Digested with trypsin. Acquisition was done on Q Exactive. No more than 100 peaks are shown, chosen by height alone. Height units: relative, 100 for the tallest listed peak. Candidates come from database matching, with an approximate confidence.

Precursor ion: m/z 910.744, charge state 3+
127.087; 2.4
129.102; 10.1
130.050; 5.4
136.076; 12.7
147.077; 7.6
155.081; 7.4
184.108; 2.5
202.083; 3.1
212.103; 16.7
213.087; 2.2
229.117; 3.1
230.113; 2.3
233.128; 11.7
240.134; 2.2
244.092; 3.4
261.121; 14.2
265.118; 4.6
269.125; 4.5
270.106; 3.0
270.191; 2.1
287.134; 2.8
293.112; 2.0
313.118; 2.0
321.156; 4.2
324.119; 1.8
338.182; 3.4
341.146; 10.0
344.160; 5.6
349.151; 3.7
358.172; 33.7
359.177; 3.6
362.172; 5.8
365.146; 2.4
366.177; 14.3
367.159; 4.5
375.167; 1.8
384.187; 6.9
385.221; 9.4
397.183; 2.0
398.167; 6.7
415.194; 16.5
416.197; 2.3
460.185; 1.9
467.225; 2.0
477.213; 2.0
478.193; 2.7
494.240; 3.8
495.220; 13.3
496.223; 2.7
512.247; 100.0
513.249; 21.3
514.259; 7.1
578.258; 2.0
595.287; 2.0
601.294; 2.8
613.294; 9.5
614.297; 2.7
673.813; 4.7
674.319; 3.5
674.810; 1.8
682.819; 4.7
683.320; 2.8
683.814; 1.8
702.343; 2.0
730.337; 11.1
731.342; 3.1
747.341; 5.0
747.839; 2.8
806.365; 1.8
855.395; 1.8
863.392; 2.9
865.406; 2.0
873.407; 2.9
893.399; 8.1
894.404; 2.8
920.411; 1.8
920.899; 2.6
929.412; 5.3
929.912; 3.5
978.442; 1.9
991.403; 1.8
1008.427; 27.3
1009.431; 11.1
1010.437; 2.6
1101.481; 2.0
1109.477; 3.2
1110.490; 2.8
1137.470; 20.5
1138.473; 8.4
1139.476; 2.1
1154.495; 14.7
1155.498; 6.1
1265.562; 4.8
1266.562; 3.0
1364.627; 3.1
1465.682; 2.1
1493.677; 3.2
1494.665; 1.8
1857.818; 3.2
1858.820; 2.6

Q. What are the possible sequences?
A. {"RLDESEYDEKVEYSNPYTPGPNQ": "confident, 99%"}

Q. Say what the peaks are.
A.
b2-NH3++	127.087
y1-NH3+	130.050
Imm-Y	136.076
y1+	147.077
int PG	155.081
b3-H2O++	184.108
int SN	202.083
int NP	212.103
int LD	229.117
y2-NH3+	244.092
y2+	261.121
int YT	265.118
int GPN	269.125
b2+	270.191
int EY	293.112
y3-NH3+	341.146
int PYT-H2O	344.160
y3+	358.172
y3+ 13C	359.177
int PYT	362.172
int YSN	365.146
int PGPN	366.177
int NPY	375.167
b3+	385.221
y4-H2O+	397.183
y4-NH3+	398.167
y4+	415.194
y4+ 13C	416.197
y5-NH3+	495.220
y5-NH3+ 13C	496.223
y5+	512.247
y5+ 13C	513.249
b4+	514.259
y6-H2O+	595.287
b5+	601.294
y6+	613.294
y6+ 13C	614.297
b11-H2O++	673.813
b11-H2O++ 13C	674.319
b11++	682.819
b11++ 13C	683.320
a6+	702.343
b6+	730.337
b6+ 13C	731.342
b12++	747.341
b12++ 13C	747.839
y8-H2O+	855.395
b14-H2O++	863.392
a7+	865.406
y8+	873.407
b7+	893.399
b7+ 13C	894.404
b15-H2O++	920.411
b15-NH3++	920.899
b15++	929.412
b15++ 13C	929.912
b8-NH3+	991.403
b8+	1008.427
b8+ 13C	1009.431
b8+ 13C2	1010.437
b18-NH3++	1101.481
a9+	1109.477
a9+ 13C	1110.490
b9+	1137.470
b9+ 13C	1138.473
b9+ 13C2	1139.476
b10+	1265.562
b10+ 13C	1266.562
b11+	1364.627
a12+	1465.682
b12+	1493.677
b15+	1857.818
b15+ 13C	1858.820

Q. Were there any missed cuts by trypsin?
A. 2, after R1 and K10.

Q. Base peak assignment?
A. m/z 512.247 represents y5+, namely the last 5 residues (PGPNQ), charge 1+.

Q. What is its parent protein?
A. Conidial surface nicotinamide adenine dinucleotide glycohydrolase nadA (nadA, Q4WL81, Aspergillus fumigatus), residues 212 to 234.

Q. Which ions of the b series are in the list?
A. b2, b3, b4, b5, b6, b7, b8, b9, b10, b11, b12 and b15.